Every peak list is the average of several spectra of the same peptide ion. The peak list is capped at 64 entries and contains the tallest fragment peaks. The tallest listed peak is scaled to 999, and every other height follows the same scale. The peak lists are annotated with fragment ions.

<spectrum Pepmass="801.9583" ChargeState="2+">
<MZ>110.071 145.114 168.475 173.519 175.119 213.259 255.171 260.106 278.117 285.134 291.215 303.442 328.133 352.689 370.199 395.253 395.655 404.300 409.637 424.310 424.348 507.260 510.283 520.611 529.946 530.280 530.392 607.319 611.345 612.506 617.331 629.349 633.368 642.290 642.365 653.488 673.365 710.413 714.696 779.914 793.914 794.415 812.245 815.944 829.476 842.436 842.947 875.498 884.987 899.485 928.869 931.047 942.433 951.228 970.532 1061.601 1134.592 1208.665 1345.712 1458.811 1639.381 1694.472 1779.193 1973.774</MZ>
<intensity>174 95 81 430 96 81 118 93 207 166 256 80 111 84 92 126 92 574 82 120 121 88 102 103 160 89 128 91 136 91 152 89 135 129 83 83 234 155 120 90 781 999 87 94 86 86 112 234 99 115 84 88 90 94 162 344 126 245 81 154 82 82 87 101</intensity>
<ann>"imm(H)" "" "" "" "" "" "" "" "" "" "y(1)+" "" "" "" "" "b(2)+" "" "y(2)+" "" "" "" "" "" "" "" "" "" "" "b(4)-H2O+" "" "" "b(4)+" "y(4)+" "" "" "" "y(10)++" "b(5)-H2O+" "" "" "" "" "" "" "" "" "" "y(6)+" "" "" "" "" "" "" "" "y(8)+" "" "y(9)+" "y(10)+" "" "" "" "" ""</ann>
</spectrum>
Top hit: (+144.10)-LHFSVLENDLK(+144.10), confident, 99%
Elemental formula: C68[13C]6H119N17[15N]2O20
Theoretical neutral mass: 1601.9021 Da
Residues whose order the peaks leave open: L6-E7, N8-D9

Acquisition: Species of origin: Plasmodium falciparum. Fragmented using HCD.